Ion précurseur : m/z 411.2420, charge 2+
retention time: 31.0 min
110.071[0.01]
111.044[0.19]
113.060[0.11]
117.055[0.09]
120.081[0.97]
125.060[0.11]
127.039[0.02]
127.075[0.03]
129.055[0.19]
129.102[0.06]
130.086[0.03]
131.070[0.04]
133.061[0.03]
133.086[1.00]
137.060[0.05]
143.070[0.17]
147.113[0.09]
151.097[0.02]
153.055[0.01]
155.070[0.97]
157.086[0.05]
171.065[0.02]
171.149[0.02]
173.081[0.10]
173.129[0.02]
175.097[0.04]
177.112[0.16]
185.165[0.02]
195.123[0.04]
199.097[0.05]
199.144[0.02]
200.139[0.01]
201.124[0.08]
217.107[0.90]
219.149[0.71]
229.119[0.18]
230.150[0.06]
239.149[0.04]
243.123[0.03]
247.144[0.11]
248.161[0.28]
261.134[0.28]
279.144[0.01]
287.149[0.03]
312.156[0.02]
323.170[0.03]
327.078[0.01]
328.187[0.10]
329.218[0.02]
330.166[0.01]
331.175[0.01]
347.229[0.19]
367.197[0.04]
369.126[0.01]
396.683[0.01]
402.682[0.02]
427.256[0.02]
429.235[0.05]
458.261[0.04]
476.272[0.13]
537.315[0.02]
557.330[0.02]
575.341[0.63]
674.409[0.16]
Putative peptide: FVVEVTK, high
Modifications: none
Monoisotopic mass: 820.4695 Da
Matched intensity: 41%
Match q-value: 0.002
Protein: Complement component 1 Q subcomponent-binding protein, mitochondrial (C1qbp, O35658)
Residues: 165-171
Protein's organism: Mus musculus
Precursor neutral mass: 820.469 Da
Specificity: one end was not made by the enzyme
Order not fixed by the main ion series: none
Interpreted peaks: imm. F at 120.081, y1-H2O at 129.102, y1-NH3 at 130.086, y1 at 147.113, a2 at 219.149, y2-H2O at 230.150, b2 at 247.144, y2 at 248.161, internal EVT-H2O at 312.156, internal VVE at 328.187, y3-H2O at 329.218, internal EVT at 330.166, y3 at 347.229, internal VVEV at 427.256, internal VEVT at 429.235, y4-H2O at 458.261, y4 at 476.272, y5-H2O at 557.330, y5 at 575.341, y6 at 674.409

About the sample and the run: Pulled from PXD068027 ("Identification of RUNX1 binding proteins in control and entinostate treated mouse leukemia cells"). The sample was sourced from Mus musculus. The study asks which proteins bind the transcription factor RUNX1 in mouse leukemia cells and whether the interactions depend on HDAC1. Mouse CM+ (Cbfb-MYH11) leukemia cells were treated with the HDAC inhibitor entinostat or DMSO for 24 h, and nuclear lysates were immunoprecipitated with anti-RUNX1 antibody for label-free proteomics (four control and five treated replicates). Experimental condition: strain: CM+ leukemia cells (Cbfb+/56M, Mx1-Cre+), mixed C57BL/6;129S background; material: leukemia cells, nuclear lysate; health: acute myeloid leukemia; treatment: vehicle (DMSO); time: 24 h; extract: anti-RUNX1 immunoprecipitation. The proteins were cleaved with trypsin. MS2 spectra: HCD, acquired on Orbitrap Fusion Lumos.